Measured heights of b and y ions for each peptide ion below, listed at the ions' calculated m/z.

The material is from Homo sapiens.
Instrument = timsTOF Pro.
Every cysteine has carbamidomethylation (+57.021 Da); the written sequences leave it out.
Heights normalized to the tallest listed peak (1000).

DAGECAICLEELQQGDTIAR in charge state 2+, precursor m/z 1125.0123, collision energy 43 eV
604.203: 1000 "b6"
373.135: 793 "b4"
533.166: 769 "b5"
575.315: 521 "y5"
632.336: 496 "y6"
888.453: 413 "y8"
877.318: 372 "b8"
1259.623: 355 "y11"
760.395: 347 "y7"
1361.571: 273 "b12"

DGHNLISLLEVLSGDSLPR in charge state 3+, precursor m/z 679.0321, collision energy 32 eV
731.368: 1000 "y7"
546.788: 950 "b10++"
844.452: 761 "y8"
644.336: 691 "y6"
737.358: 535 "b7"
425.725: 515 "b8++"
482.267: 457 "b9++"
424.158: 447 "b4"
850.442: 445 "b8"
537.242: 425 "b5"
272.172: 420 "y2"
587.315: 392 "y5"
596.322: 357 "b11++"
472.264: 354 "y9++"
650.326: 342 "b6"
943.521: 339 "y9"
385.256: 296 "y3"
652.864: 289 "b12++"
963.526: 289 "b9"
472.288: 279 "y4"
310.115: 254 "b3"
536.785: 221 "y10++"
1072.563: 201 "y10"
696.380: 191 "b13++"
422.730: 176 "y8++"
1191.637: 106 "b11"
1092.568: 83 "b10"
825.920: 70 "b16++"

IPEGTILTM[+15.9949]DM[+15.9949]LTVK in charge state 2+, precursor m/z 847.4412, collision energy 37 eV
347.229: 1000 "y3"
460.313: 451 "y4"
498.256: 411 "b5"
611.340: 395 "b6"
340.187: 324 "b3"
1087.534: 186 "b10"
722.375: 178 "y6"
1234.569: 142 "b11"
970.458: 138 "y8"

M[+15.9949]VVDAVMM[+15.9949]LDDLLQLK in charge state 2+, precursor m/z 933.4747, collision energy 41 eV
388.255: 1000 "y3"
532.244: 912 "b5"
1235.637: 772 "y10"
461.206: 741 "b4"
501.340: 741 "y4"
260.197: 614 "y2"
631.312: 601 "b6"
346.180: 532 "b3"
762.352: 500 "b7"
844.477: 475 "y7"
1104.597: 374 "y9"
909.388: 335 "b8"
247.111: 323 "b2"
957.562: 279 "y8"
1137.499: 247 "b10"
614.424: 203 "y5"
1365.610: 152 "b12"
1520.770: 63 "y13"

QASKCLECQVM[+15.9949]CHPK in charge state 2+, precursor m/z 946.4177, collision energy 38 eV
244.166: 1000 "y2"
688.345: 940 "b6"
817.387: 855 "b7"
1648.670: 832 "b13"
688.291: 614 "y5"
1204.491: 482 "y9"

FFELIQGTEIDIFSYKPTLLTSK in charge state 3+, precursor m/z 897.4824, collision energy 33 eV
1021.046: 1000 "y18++"
957.017: 705 "y17++"
537.271: 659 "b4"
569.329: 625 "y10++"
650.355: 483 "b5"
699.406: 466 "y12++"
877.982: 381 "y15++"
1050.619: 324 "y9"
1077.588: 307 "y19++"
424.187: 301 "b3"
759.461: 295 "y7"
295.144: 153 "b2"
778.413: 62 "b6"
1198.652: 57 "y21++"